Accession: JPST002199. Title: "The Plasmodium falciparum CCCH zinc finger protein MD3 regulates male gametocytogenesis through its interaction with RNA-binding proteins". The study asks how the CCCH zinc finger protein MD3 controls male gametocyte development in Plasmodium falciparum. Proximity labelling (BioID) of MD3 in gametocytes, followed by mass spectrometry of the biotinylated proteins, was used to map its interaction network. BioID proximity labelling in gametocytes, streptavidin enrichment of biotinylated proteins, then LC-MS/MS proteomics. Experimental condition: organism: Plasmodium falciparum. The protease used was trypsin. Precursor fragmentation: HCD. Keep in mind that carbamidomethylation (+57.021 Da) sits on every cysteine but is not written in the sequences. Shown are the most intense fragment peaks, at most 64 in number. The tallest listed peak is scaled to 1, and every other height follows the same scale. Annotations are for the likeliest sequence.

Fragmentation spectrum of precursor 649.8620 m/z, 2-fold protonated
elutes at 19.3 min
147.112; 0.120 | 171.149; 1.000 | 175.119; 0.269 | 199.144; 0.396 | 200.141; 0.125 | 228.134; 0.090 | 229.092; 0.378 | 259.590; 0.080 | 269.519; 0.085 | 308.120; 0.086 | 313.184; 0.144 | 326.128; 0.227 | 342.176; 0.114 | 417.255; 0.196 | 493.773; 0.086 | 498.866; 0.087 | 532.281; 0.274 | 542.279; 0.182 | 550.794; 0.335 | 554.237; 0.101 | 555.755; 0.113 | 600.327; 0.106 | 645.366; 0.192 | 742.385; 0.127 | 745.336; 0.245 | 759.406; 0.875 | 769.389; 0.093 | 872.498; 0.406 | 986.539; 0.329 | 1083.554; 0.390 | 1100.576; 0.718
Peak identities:
y1: 175.119
y3: 417.255
y4: 532.281
y5: 645.366
y6: 759.406
y7: 872.498
y8: 986.539
y8^2: 493.773
y9: 1100.576
y9^2: 550.794
y10^2: 600.327
b2: 199.144
b3: 313.184
y6-NH3: 742.385
y9-NH3: 1083.554
y9-NH3^2: 542.279
a2: 171.149
int(NL-CO): 200.141
int(NL): 228.134
int(NN): 229.092
int(NNL): 342.176
Proposed peptide: VVNNLNIDNKR (very strong)
Mods: none
Chemical formula: C54H95N19O18
Matched intensity: 84%
Cleavages seen: 9 of 10
Neutral mass: 1297.709 Da
Stretches of unproven order: N9-K10